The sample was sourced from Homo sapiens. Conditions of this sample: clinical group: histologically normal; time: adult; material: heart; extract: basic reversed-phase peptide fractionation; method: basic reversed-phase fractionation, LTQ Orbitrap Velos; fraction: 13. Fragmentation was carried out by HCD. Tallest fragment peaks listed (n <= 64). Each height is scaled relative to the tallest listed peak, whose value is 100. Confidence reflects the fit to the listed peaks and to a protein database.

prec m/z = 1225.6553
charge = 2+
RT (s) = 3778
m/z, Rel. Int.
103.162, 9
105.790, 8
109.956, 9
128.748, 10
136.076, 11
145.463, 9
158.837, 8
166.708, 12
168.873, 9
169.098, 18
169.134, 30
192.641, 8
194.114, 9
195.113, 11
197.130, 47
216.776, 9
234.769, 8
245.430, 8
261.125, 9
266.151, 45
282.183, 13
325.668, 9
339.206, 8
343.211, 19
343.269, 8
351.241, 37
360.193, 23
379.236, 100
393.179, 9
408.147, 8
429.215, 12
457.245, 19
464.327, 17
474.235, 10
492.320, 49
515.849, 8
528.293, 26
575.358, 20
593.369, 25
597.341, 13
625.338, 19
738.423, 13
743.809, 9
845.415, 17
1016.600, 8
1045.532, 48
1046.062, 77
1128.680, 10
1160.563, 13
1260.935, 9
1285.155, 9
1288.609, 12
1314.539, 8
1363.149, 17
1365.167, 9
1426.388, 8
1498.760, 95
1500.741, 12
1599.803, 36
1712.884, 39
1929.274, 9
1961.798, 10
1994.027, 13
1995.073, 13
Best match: PVYPPAIITPLQDTVTSEGQPAR - very high
Formula: C110H176N28O35; Calculated mass: 2449.2853 Da; Source protein: Titin (TTN, Q8WZ42); Protein positions: 3341-3363; Observed mass: 2449.296 Da
Fragment assignments: 136.08 = immonium Y, 169.10 = internal-PA, 169.13 = a2, 195.11 = internal-PP, 197.13 = b2, 261.13 = internal-YP, 266.15 = internal-PPA, 282.18 = internal-PAI, 339.21 = internal-PLQ, 343.21 = y3, 360.19 = b3, 379.24 = internal-PPAI, 429.22 = internal-YPPA, 457.25 = b4, 492.32 = internal-PPAII, 528.29 = y5, 593.37 = internal-PPAIIT, 597.34 = a6, 625.34 = b6, 738.42 = b7, 845.42 = y8, 1045.53 = y10, 1046.06 = y20++, 1160.56 = y11, 1288.61 = y12, 1498.76 = y14, 1599.80 = y15, 1712.88 = y16